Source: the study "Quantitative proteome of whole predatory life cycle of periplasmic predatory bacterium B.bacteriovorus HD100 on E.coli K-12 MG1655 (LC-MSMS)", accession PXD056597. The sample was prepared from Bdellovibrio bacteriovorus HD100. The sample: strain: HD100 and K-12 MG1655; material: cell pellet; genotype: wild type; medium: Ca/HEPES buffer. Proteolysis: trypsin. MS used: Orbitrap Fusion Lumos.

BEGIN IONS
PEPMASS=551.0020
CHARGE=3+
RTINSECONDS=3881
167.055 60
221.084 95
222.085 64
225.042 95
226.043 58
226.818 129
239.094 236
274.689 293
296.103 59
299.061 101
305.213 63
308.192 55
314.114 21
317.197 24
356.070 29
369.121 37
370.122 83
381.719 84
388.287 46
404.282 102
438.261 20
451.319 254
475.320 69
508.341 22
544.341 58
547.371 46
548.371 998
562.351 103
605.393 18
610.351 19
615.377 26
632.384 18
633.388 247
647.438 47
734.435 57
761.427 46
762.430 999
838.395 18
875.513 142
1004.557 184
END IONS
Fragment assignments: 451.319 y1 | 548.371 y2 | 274.689 y2(2+) | 647.438 y3 | 404.282 b1 | 475.320 b2 | 562.351 b3 | 633.388 b4 | 762.430 b5 | 875.513 b6 | 1004.557 b7 | 544.341 b3-H2O | 615.377 b4-H2O | 605.393 a4 | 734.435 a5 | 305.213 intact tag
Proposed peptides:
1. [TMTpro]-VASAEIEVPK[TMTpro] (prob. 0.99)
Chemical formula: C62[13C]14H129N13[15N]4O22
Calculated mass: 1649.9849 Da
Backbone bonds with an ion: 9 of 9
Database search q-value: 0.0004
Protein: Outer membrane export factor (tolC, Q6MPG7)
Protein positions: 421-430
Observed mass: 1649.984 Da
Order not fixed by the main ion series: none